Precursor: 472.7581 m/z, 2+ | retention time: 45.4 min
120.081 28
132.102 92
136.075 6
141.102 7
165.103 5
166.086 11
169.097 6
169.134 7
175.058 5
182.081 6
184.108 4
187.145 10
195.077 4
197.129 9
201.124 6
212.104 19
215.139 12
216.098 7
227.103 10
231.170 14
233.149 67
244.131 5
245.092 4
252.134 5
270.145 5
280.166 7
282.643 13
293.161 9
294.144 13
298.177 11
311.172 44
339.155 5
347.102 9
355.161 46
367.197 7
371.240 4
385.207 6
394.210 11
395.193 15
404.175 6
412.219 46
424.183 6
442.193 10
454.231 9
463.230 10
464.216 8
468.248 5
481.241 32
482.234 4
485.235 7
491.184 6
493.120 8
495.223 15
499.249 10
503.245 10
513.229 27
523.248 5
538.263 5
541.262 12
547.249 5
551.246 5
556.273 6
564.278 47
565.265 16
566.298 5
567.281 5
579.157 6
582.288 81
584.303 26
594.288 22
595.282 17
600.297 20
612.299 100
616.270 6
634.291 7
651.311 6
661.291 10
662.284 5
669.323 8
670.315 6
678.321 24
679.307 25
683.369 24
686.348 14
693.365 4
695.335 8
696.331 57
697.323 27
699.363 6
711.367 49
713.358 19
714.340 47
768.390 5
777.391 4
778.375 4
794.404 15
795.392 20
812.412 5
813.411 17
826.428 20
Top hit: NPVTSTNVL
Match confidence: very strong, 98%
Mods: none
Chemical formula: C40H69N11O15
Intensity explained: 39%
Bonds covered: 7 of 8
Source protein: Solute carrier family 35 member E1 (SLC35E1, Q96K37)
Protein positions: 312-320
Order not shown by the fragments: N1-P2
Peak assignments: y1 at 132.102; b6-H2O at 582.288; b7-H2O at 696.331; b7 at 714.340; b4 at 412.219; b3 at 311.172; b5-H2O at 481.241; b7-NH3 at 697.323; b8-H2O at 795.392; b6 at 600.297; b2 at 212.104; b8 at 813.411; b4-NH3 at 395.193; y2 at 231.170; a7 at 686.348; b3-NH3 at 294.144; b4-H2O at 394.210; int(PVT) at 298.177; b5 at 499.249; b3-H2O at 293.161; int(PVT-H2O) at 280.166; int(PVTS) at 385.207; int(TSTN) at 404.175; a2 at 184.108; b2-NH3 at 195.077

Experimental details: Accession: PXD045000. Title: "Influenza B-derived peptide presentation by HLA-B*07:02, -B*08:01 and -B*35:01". Material from Homo sapiens was analysed. Experimental condition: strain: C1R.B*35:01; material: B-lymphoblastoid cells; genotype: transfected with HLA-B*35:01; treatment: uninfected; extract: HLA class I peptides immunopurified with W6/32 antibody; fraction: pool 4. The experiment did not involve protease digestion of the sample. The peptides were measured on Q Exactive.